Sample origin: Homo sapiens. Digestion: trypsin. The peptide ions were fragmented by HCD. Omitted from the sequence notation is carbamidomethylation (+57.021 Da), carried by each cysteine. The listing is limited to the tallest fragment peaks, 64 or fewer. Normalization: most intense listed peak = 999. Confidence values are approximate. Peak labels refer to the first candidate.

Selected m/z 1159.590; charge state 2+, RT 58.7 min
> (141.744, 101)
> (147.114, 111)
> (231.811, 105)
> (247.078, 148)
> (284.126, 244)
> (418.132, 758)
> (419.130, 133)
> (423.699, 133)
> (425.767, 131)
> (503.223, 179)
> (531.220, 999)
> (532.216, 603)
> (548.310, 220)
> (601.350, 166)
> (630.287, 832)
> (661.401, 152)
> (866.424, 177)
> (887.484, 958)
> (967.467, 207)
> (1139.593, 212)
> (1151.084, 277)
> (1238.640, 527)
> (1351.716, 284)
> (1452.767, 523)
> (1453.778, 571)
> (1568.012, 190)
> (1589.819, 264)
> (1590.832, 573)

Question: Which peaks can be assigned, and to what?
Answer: 147.114 is y1, 548.310 is y5, 661.401 is y6, 887.484 is y8, 1238.640 is y11, 1351.716 is y12, 1452.767 is y13, 1589.819 is y14, 418.132 is b3, 531.220 is b4, 630.287 is b5, 866.424 is b7, 967.467 is b8, 503.223 is a4, 1151.084 is precursor-17^2, 247.078 is int MD, 1453.778 is y13 iso1

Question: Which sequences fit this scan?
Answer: (+42.01)-EMDIVVHTLSTYPELNSSIK
Probability: 0.99

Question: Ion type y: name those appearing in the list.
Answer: y1, y5, y6, y8, y11, y12, y13 and y14.

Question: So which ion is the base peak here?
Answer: m/z 531.220 = b4; the first 4 residues (EMDI), charge 1+.

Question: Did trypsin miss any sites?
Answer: There are none.

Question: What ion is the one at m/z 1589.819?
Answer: Ion y14 is the peak at m/z 1589.819: the last 14 residues (HTLSTYPELNSSIK), charge 1+.